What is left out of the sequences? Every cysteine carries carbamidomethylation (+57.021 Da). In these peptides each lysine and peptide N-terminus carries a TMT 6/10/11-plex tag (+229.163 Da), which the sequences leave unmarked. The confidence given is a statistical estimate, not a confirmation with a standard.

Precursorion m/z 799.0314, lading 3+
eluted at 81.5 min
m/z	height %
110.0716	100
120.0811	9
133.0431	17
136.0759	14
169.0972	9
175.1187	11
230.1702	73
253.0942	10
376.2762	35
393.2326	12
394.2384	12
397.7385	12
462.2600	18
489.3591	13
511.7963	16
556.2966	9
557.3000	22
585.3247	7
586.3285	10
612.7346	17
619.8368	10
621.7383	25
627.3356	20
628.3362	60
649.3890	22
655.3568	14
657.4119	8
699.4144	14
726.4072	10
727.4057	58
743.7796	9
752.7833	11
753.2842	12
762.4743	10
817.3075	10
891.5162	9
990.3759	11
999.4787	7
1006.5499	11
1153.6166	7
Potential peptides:
  SYSSCCH(ox)DFDELCLK	tentative, 50%
Precursor neutral mass: 2394.072 Da
Fragment matches:
mz,ion
110.0716,imm H
230.1702,tag ion
376.2762,y1
621.7383,b8++
649.3890,y3
133.0431,imm C(cam)
612.7346,b8-H2O++
136.0759,imm Y
489.3591,y2
753.2842,b10++ isotope
752.7833,b10++
1006.5499,y6
817.3075,b11++
762.4743,y4
891.5162,y5
743.7796,b10-H2O++
120.0811,imm F
1153.6166,y7

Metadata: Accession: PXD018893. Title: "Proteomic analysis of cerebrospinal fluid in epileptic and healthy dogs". This sample is of Canis lupus familiaris origin. Sample conditions: material: cerebrospinal fluid. The enzyme used for digestion was trypsin. What were the spectra measured on? Q Exactive Plus.